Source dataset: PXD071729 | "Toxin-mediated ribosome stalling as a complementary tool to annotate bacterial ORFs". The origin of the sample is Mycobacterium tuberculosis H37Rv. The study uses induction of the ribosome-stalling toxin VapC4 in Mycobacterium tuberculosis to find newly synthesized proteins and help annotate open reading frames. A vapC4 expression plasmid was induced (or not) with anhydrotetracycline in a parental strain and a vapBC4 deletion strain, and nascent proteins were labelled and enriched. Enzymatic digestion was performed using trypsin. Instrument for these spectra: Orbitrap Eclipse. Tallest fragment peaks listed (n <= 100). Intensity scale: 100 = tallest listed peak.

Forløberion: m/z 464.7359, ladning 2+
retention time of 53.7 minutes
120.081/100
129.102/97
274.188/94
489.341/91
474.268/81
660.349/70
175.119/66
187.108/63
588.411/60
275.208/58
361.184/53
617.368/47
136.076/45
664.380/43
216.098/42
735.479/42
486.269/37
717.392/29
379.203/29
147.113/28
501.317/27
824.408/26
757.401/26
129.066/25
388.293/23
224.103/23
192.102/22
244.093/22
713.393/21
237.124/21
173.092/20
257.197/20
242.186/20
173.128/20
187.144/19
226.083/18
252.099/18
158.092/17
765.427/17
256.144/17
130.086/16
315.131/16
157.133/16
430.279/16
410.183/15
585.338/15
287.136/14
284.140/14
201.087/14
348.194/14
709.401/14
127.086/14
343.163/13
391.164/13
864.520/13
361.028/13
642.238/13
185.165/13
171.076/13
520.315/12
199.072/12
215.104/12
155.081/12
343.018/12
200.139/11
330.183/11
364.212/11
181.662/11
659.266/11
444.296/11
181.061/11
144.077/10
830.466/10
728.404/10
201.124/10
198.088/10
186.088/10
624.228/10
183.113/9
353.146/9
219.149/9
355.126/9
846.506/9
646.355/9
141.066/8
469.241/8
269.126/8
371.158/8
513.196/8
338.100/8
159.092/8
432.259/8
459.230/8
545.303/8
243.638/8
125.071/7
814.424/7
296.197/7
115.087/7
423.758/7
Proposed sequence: NGPWIADR - 99%
Modifications: none
Chemical formula: C41H61N13O12
Calculated monoisotopic mass: 927.4563 Da
Error: +1.1 ppm
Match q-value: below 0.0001
Taxon: Mycobacterium tuberculosis
Order taken from the database: A6-D7
Interpreted peaks: 474.268: y4, 660.349: y5, 175.119: y1, 361.184: y3, 379.203: y6(2+), 757.401: y6, 252.099: b3-17, 158.092: y1-17, 144.077: a2, 269.126: b3, 159.092: immonium W, 814.424: y7
Apparently also in the isolation window: TNAENEFVTIKK, charge 3, m/z 465.25; its peaks: 147.113: y1, 216.098: b2, 275.208: y2, 287.136: b3, 388.293: y3, 489.341: y4, 588.411: y5, 659.266: b6, 735.479: y6, 864.520: y7